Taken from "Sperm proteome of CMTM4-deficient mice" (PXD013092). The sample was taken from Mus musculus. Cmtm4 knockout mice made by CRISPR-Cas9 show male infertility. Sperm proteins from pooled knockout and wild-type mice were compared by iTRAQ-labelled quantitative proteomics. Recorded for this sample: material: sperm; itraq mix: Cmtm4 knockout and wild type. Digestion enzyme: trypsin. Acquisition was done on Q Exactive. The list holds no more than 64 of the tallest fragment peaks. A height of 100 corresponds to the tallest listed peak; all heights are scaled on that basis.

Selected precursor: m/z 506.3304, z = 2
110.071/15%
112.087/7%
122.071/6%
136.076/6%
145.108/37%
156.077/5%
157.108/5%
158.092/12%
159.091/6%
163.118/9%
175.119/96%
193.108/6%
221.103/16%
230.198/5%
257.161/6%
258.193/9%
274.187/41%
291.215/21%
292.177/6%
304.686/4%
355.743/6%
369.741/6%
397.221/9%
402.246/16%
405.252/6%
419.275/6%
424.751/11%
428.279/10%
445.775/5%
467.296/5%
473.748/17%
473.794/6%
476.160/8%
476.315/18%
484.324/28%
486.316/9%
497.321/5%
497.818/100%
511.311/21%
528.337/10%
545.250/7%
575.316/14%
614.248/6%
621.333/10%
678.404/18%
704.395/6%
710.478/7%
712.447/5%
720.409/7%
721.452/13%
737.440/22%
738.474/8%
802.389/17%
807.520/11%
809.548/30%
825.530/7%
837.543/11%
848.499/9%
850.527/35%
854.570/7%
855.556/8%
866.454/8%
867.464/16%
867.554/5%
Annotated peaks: 112.087 Imm-R-NH3 | 145.108 whole tag | 157.108 y1-H2O | 158.092 y1-NH3 | 175.119 y1 | 230.198 a1 | 257.161 y2-NH3 | 258.193 b1 | 274.187 y2 | 304.686 b4-NH3(2+) | 369.741 b5(2+) | 419.275 b6(2+) | 467.296 y4-NH3 | 484.324 y4 | 497.321 precursor-H2O(2+) | 497.818 precursor-NH3(2+) | 511.311 b3-NH3 | 528.337 b3 | 710.478 a5 | 721.452 b5-NH3 | 737.440 y6-NH3 | 738.474 b5 | 809.548 a6 | 837.543 b6
Peptide call: [iTRAQ4plex]-LNRPLVR, likely